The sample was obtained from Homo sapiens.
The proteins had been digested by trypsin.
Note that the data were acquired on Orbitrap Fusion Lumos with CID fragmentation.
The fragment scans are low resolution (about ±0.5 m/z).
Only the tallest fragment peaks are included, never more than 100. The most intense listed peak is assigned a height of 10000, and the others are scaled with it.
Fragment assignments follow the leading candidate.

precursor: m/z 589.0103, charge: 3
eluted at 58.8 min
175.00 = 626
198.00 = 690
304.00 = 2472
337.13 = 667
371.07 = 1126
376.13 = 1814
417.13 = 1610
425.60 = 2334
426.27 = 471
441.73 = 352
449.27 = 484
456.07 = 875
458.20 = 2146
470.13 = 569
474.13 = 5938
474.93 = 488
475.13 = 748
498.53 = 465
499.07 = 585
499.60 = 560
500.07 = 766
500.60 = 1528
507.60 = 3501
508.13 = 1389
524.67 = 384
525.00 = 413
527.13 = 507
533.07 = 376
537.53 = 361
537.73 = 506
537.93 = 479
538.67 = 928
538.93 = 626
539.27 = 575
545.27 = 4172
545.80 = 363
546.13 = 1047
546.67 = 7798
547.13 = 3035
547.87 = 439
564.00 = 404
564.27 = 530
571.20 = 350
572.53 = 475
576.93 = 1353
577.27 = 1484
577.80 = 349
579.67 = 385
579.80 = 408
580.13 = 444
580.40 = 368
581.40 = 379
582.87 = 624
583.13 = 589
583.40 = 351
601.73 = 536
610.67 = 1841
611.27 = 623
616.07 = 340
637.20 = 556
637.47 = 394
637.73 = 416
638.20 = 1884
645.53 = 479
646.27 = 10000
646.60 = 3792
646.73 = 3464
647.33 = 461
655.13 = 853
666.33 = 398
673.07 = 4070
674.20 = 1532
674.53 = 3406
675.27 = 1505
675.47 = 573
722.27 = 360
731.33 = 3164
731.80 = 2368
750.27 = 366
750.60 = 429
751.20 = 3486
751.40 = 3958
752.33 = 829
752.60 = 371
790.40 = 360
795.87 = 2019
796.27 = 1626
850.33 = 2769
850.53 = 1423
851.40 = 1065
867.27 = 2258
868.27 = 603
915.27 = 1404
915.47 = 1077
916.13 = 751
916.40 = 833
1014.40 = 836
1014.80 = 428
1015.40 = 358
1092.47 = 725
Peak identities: 175.00 y(1) | 304.00 y(2) | 417.13 y(3) | 474.13 y(4) | 545.27 y(5) | 673.07 y(6) | 337.13 y(6)^2+ | 915.27 y(7) | 458.20 y(7)^2+ | 1014.40 y(8) | 507.60 y(8)^2+ | 638.20 b(3) | 751.40 b(4) | 850.33 b(5) | 1092.47 b(6) | 546.67 b(6)^2+ | 610.67 b(7)^2+ | 646.27 b(8)^2+ | 674.53 b(9)^2+ | 731.33 b(10)^2+ | 795.87 b(11)^2+ | 456.07 y(4)-18 | 527.13 y(5)-18 | 674.20 y(6) M+1 | 752.33 b(4) M+1
Leading candidate: [+304.2071]-YIGIVK[+114.0317]QAGLER (highly likely)
Modifications: a TMTpro tag on the N-terminus and glutarylation on K6
Precursor mass error: -0.9 ppm
Intensity explained: 51%
Bond coverage: 9 of 11
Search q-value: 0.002
From protein: Heterogeneous nuclear ribonucleoprotein F (HNRNPF, P52597)
Location: 219-230
Neutral mass: 1764.009 Da
Stretches of unproven order: Y1-G3